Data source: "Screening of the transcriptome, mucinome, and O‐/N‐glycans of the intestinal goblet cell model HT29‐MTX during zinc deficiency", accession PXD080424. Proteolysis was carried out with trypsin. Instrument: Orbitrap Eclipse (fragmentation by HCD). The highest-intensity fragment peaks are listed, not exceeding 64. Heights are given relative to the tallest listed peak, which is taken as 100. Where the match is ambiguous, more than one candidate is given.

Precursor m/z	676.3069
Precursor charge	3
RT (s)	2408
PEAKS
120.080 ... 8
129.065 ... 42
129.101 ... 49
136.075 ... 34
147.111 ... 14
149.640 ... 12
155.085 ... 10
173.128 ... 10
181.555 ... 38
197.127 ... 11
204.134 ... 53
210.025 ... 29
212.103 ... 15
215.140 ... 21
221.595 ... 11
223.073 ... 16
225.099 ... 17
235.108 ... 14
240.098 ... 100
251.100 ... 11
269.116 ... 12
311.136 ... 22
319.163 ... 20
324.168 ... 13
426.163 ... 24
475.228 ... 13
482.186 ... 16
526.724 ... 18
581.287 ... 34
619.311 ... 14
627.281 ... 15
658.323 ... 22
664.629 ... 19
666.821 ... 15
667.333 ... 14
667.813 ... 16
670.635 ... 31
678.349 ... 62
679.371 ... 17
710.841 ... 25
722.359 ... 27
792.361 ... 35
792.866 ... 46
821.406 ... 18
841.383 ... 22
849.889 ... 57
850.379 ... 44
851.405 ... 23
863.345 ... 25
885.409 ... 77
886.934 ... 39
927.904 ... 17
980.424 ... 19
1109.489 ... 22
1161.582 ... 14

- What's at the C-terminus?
  K = lysine.

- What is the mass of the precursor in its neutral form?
  2025.899 Da, obtained as 3 × (m/z − 1.00728).

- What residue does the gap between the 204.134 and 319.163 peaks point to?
  The step is 115.029; aspartate (D) has residue mass 115.027 and matches it.

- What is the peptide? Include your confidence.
  EQADYC(+57.02)VSHMKPYVDGK
Certainty: confident

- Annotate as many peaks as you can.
  129.101 y1-H2O, 136.075 immonium Y, 147.111 y1, 204.134 y2, 225.099 int. SH, 240.098 b2-H2O, 311.136 b3-H2O, 319.163 y3, 324.168 int. VSH, 426.163 b4-H2O, 581.287 y5, 670.635 precursor-NH3^3+, 678.349 y6, 710.841 y12^2+, 792.361 y13^2+, 792.866 y13^2+ isotope, 841.383 y14-NH3^2+, 849.889 y14^2+, 885.409 y15^2+, 1161.582 y10